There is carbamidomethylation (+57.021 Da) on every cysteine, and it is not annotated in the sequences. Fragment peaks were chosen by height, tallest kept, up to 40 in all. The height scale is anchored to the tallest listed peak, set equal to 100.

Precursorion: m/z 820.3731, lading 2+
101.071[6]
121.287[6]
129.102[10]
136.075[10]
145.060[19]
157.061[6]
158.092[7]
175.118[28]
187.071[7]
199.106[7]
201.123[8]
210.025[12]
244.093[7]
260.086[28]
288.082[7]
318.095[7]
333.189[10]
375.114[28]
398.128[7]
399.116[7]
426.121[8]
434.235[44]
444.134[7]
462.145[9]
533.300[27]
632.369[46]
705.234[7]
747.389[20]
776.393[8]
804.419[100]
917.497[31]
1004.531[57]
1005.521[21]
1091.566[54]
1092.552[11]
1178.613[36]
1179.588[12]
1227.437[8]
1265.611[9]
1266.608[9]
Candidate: SGDN[+0.9840]SSSSLGDVVTGTR
Probability correct: 0.99
PTMs: deamidation on N4
Theoretical neutral mass: 1638.7333 Da
Cleavages seen: 14 of 16
Source protein: Voltage-dependent L-type calcium channel subunit beta-1 (CACNB1, Q02641)
Location: 186-202
Measured neutral mass: 1638.732 Da
Residues the ladder does not order: S1-G2, G15-T16
Peak labels: y1 +R = 175.12; y3 +GT = 333.19; y4 +T = 434.24; y5 +V = 533.30; y6 +V = 632.37; y7 +D = 747.39; y8 +G = 804.42; y9 +L = 917.50; y10 +S = 1004.53; y11 +S = 1091.57; y13 +SS = 1265.61; b2 +SG = 145.06; b3 +D = 260.09; b4 +N[+0.9840] = 375.11; b5 +S = 462.15; y1-17 = 158.09; b5-18 = 444.13; b8-18 = 705.23; internal SL = 201.12; internal GDN[+0.9840] = 288.08; internal DN[+0.9840]S = 318.10; y13 13C = 1266.61

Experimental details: Species of origin: Homo sapiens. Sample details: run type: fraction series; material: post-mortem brain tissue; clinical group: dementia; fraction: ERLIC fraction 16. The proteins underwent trypsin digestion. The peptide ions were fragmented by HCD.